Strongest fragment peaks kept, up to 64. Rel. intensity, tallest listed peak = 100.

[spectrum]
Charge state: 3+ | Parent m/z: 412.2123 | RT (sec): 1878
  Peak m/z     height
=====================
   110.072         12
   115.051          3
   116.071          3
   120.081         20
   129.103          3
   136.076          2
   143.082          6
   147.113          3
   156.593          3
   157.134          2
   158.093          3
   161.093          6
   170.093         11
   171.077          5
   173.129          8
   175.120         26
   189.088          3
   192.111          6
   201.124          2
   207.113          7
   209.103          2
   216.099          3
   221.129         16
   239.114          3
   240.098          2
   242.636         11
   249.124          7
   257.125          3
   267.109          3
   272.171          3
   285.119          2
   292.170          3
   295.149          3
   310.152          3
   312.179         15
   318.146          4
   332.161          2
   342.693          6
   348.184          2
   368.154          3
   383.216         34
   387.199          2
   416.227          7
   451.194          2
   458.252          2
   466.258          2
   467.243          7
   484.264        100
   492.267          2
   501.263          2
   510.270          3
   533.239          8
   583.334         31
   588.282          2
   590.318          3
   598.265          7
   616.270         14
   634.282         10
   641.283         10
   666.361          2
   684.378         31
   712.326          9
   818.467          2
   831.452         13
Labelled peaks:
Imm-H	110.072
b2	115.051
Imm-F	120.081
y2++	156.593
y1-NH3	158.093
internal TS-CO	161.093
internal TS-H2O	171.077
internal TV-CO	173.129
y1	175.120
internal TS	189.088
y3++	192.111
internal TV	201.124
internal AH	209.103
b3	216.099
internal TF-CO	221.129
y4++	242.636
internal TF	249.124
b4-H2O	285.119
y5++	292.170
y2-NH3	295.149
internal TAH	310.152
y2	312.179
y6++	342.693
y3	383.216
y7++	416.227
y4-H2O	466.258
y4-NH3	467.243
y4	484.264
y9-H2O++	501.263
y9++	510.270
b6-H2O	533.239
y5	583.334
b7-H2O	634.282
y6	684.378
y7	831.452
Putative IDs:
#1 GGTSTFTVTAHR	0.99
PTMs: none
Molecular formula: C52H83N17O18
Theoretical neutral mass: 1233.6102 Da
Bond coverage: 9 of 11
Measured neutral mass: 1233.615 Da

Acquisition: The sample material stems from Homo sapiens. Fragmentation was carried out by HCD.